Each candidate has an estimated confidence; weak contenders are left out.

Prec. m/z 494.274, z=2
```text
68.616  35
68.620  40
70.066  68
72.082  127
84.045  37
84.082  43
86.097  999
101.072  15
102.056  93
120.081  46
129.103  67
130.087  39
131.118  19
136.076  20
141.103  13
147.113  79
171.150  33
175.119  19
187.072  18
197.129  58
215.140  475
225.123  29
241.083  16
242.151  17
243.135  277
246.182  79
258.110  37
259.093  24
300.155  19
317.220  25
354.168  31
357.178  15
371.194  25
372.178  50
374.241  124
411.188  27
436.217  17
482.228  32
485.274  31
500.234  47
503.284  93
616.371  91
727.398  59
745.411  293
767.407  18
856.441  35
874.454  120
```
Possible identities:
1) LQ(deam)ELEGAVK: firm, 99%
Monoisotopic mass: 986.5284 Da; Share of listed intensity explained: 86%; Neutral mass: 986.533 Da; Residues the ladder does not order: none
Ions assigned:
72.082: V immonium
84.045: E-H2O immonium
84.082: K-NH3 immonium
86.097: L/I immonium
102.056: E immonium
129.103: y1-H2O
130.087: y1-NH3
147.113: y1
187.072: EG internal
215.140: a2
225.123: b2-H2O
241.083: Q(deam)E-H2O internal
243.135: b2
246.182: y2
258.110: EGA internal
259.093: Q(deam)E internal
300.155: LEG internal
317.220: y3
354.168: b3-H2O
357.178: EGAV internal
371.194: LEGA internal
372.178: b3
374.241: y4
503.284: y5
616.371: y6
727.398: y7-H2O
745.411: y7
856.441: y8-H2O
874.454: y8

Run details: Organisms in this study: Homo sapiens and Mus musculus. Conditions of this sample: material: cortex; genotype: wild type; treatment: immunoprecipitation with anti-CUL3; time: adult; extract: immunoprecipitate. For digestion, trypsin was used. Fragmentation by HCD; spectra measured on Q Exactive.